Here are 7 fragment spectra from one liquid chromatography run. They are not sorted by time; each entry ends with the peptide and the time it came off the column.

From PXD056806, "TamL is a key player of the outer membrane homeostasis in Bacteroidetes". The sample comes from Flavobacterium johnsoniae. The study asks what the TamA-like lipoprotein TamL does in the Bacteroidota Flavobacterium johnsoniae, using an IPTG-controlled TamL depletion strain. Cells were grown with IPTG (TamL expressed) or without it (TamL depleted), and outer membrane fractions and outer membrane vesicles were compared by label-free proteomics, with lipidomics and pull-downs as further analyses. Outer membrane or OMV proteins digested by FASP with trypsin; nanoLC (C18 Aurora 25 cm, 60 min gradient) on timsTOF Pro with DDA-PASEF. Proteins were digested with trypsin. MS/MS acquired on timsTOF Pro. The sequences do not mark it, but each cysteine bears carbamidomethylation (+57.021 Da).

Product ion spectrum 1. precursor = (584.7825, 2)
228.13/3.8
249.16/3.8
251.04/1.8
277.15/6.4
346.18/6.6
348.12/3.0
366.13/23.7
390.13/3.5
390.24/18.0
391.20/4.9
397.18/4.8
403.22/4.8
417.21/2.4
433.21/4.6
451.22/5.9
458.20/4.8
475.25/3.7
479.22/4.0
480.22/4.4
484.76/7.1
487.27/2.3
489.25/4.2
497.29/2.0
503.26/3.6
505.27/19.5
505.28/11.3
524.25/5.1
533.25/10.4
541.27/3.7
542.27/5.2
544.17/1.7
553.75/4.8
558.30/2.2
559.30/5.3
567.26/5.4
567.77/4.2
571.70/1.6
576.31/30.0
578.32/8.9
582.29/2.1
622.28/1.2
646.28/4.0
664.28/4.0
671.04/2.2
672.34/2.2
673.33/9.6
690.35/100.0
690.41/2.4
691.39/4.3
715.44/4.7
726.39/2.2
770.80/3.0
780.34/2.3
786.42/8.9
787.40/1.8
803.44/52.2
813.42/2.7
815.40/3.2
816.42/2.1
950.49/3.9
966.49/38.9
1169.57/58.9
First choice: SDYLNADSKR
Posterior probability: 99%
Fragment ions:
| m/z | ion |
|---|---|
| 228.13 | internal LN |
| 277.15 | internal YL |
| 348.12 | b3-H2O |
| 366.13 | b3 |
| 390.24 | y3 |
| 391.20 | internal YLN |
| 479.22 | b4 |
| 487.27 | y4-H2O |
| 505.28 | y4 |
| 541.27 | y9 2+ |
| 558.30 | y5-H2O |
| 576.31 | y5 |
| 646.28 | b6-H2O |
| 664.28 | b6 |
| 672.34 | y6-H2O |
| 673.33 | y6-NH3 |
| 690.35 | y6 |
| 786.42 | y7-NH3 |
| 803.44 | y7 |
| 966.49 | y8 |
RT (min): 12.0

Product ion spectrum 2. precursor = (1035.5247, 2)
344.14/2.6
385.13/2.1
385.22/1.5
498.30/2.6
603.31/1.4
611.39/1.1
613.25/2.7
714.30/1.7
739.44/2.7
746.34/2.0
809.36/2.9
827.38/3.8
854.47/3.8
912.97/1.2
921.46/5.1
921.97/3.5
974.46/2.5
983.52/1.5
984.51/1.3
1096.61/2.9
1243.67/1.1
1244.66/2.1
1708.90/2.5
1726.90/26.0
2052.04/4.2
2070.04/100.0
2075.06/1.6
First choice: VEDPGDTLFLEDQLIHTK
Posterior probability: 99%
Fragment ions:
| m/z | ion |
|---|---|
| 344.14 | b3 |
| 385.22 | y3 |
| 498.30 | y4 |
| 611.39 | y5 |
| 613.25 | b6 |
| 714.30 | b7 |
| 739.44 | y6 |
| 809.36 | b8-H2O |
| 827.38 | b8 |
| 854.47 | y7 |
| 912.97 | y16-NH3 2+ |
| 921.46 | y16 2+ |
| 974.46 | b9 |
| 983.52 | y8 |
| 1096.61 | y9 |
| 1243.67 | y10 |
| 1708.90 | y15-H2O |
| 1726.90 | y15 |
| 2070.04 | parent |
RT (min): 73.0

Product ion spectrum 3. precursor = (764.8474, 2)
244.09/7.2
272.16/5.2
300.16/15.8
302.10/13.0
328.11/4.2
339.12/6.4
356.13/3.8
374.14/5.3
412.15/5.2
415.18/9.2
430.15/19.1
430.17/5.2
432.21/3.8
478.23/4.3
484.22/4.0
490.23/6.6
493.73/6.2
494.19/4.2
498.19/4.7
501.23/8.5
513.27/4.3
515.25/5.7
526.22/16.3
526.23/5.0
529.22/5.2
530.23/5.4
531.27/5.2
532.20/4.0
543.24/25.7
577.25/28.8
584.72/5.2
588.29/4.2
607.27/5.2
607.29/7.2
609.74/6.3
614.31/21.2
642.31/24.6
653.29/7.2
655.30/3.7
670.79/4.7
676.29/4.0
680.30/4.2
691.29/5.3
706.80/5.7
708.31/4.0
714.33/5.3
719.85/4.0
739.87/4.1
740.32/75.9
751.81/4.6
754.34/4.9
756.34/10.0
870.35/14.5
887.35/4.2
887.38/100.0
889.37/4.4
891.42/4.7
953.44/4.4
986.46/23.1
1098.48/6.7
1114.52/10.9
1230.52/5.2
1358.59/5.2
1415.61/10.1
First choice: IGEDQVFYCNQR
Posterior probability: 99%
Fragment ions:
| m/z | ion |
|---|---|
| 244.09 | internal DQ |
| 272.16 | a3 |
| 300.16 | b3 |
| 415.18 | b4 |
| 490.23 | internal DQVF |
| 493.73 | y7 2+ |
| 515.25 | a5 |
| 526.22 | b5-NH3 |
| 543.24 | b5 |
| 577.25 | y4 |
| 614.31 | a6 |
| 642.31 | b6 |
| 670.79 | y10-H2O 2+ |
| 708.31 | y11 2+ |
| 740.32 | y5 |
| 756.34 | parent-NH3 2+ |
| 870.35 | y6-NH3 |
| 887.38 | y6 |
| 986.46 | y7 |
| 1114.52 | y8 |
| 1358.59 | y10 |
| 1415.61 | y11 |
RT (min): 40.3

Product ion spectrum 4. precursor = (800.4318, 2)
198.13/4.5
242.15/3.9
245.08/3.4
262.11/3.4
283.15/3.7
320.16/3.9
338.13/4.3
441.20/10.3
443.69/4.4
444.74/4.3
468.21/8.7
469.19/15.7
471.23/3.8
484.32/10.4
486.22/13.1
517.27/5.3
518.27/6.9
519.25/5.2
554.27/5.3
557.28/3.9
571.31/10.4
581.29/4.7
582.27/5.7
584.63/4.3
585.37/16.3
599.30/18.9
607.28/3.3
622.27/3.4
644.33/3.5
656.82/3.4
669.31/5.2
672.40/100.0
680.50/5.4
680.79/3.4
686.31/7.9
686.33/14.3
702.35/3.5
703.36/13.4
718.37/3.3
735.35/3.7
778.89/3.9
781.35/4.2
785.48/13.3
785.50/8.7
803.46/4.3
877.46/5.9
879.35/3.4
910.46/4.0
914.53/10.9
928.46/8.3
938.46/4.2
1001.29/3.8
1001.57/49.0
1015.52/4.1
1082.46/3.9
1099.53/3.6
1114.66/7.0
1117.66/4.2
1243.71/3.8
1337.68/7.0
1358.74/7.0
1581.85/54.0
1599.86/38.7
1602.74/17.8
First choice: QIDEISEISTPVIR
Posterior probability: 99%
Fragment ions:
| m/z | ion |
|---|---|
| 242.15 | b2 |
| 245.08 | internal DE |
| 468.21 | b4-H2O |
| 469.19 | b4-NH3 |
| 484.32 | y4 |
| 486.22 | b4 |
| 571.31 | a5 |
| 581.29 | b5-H2O |
| 582.27 | b5-NH3 |
| 585.37 | y5 |
| 599.30 | b5 |
| 669.31 | b6-NH3 |
| 672.40 | y6 |
| 686.33 | b6 |
| 785.48 | y7 |
| 910.46 | b8-H2O |
| 914.53 | y8 |
| 928.46 | b8 |
| 1001.57 | y9 |
| 1099.53 | b10-NH3 |
| 1114.66 | y10 |
| 1243.71 | y11 |
| 1358.74 | y12 |
| 1599.86 | parent |
RT (min): 67.1

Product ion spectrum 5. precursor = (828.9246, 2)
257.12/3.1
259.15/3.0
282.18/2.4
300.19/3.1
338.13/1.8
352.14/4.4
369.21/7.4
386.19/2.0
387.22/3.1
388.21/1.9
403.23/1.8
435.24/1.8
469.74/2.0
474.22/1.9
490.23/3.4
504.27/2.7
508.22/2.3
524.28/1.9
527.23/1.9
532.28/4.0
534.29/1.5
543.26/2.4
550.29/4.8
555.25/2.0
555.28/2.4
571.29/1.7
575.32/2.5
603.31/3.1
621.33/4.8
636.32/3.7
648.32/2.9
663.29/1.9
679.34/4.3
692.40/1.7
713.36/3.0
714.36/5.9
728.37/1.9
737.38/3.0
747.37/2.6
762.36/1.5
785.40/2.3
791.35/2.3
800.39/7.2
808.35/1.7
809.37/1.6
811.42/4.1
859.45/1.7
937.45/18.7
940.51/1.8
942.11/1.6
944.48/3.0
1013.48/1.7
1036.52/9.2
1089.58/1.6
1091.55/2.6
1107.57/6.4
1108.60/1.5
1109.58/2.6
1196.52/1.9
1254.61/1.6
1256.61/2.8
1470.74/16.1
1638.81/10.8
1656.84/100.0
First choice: SVLSYAVHSYFQQK
Posterior probability: 99%
Fragment ions:
| m/z | ion |
|---|---|
| 282.18 | b3-H2O |
| 300.19 | b3 |
| 369.21 | b4-H2O |
| 387.22 | b4 |
| 403.23 | y3 |
| 532.28 | b5-H2O |
| 550.29 | b5 |
| 603.31 | b6-H2O |
| 621.33 | b6 |
| 679.34 | y11 2+ |
| 713.36 | y5 |
| 747.37 | b13-NH3 2+ |
| 785.40 | y13 2+ |
| 800.39 | y6 |
| 937.45 | y7 |
| 944.48 | b9 |
| 1036.52 | y8 |
| 1107.57 | b10 |
| 1254.61 | b11 |
| 1470.74 | y12 |
| 1656.84 | parent |
RT (min): 63.0

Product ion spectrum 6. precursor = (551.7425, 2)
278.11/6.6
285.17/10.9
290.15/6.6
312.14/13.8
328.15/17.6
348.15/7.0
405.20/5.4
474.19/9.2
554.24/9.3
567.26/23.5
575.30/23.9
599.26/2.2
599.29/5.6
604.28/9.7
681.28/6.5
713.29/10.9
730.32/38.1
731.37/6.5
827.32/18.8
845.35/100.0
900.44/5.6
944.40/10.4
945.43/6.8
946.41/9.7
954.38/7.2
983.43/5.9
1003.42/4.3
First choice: TGVDYYNDR
Posterior probability: 99%
Fragment ions:
| m/z | ion |
|---|---|
| 290.15 | y2 |
| 567.26 | y4 |
| 681.28 | b6-H2O |
| 713.29 | y5-NH3 |
| 730.32 | y5 |
| 827.32 | y6-H2O |
| 845.35 | y6 |
| 944.40 | y7 |
| 983.43 | y8-H2O |
RT (min): 18.6

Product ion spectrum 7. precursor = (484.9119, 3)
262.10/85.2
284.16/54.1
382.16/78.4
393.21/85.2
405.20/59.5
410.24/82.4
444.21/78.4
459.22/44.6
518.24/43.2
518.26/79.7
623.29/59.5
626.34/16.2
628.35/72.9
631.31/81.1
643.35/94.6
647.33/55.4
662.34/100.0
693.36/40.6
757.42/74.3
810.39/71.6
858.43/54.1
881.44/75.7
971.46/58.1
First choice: SGGKELAYELEEK
Posterior probability: 99%
Fragment ions:
| m/z | ion |
|---|---|
| 405.20 | y3 |
| 459.22 | b5 |
| 626.34 | y10 2+ |
| 643.35 | b7 |
| 647.33 | y5 |
| 810.39 | y6 |
| 881.44 | y7 |
RT (min): 33.0